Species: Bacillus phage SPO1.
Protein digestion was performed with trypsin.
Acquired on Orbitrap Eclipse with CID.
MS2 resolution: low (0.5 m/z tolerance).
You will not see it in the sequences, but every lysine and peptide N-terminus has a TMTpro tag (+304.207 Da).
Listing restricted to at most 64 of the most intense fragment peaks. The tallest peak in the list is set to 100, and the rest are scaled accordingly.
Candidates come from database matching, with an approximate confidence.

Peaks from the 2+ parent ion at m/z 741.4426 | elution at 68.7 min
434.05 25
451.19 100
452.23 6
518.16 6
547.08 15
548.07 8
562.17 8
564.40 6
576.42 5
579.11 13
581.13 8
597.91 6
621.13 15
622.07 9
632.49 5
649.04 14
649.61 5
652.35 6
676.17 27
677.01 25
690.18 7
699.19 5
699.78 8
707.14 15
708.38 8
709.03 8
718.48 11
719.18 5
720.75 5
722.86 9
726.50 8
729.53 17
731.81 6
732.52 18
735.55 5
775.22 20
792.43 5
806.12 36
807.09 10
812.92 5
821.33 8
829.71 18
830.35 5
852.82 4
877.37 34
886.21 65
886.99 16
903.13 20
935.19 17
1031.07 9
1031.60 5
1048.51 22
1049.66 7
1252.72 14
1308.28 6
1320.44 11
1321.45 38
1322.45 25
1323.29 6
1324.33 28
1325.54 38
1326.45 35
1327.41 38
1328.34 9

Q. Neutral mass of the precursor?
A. 1480.871 Da, obtained as 2 × (m/z − 1.00728).

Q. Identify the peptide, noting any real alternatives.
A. ELEVQQK
P(correct): 0.99
Alternatives: none

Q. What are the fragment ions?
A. b1 = 434.05 | y1 = 451.19 | y1 isotope = 452.23 | b2 = 547.08 | y2-NH3 = 562.17 | y2 = 579.11 | b3 = 676.17 | y3-NH3 = 690.18 | y3 = 707.14 | parent-H2O²⁺ = 732.52 | b4 = 775.22 | y4 = 806.12 | y4 isotope = 807.09 | b5-NH3 = 886.21 | b5 = 903.13 | y5 = 935.19 | y6 = 1048.51 | y6 isotope = 1049.66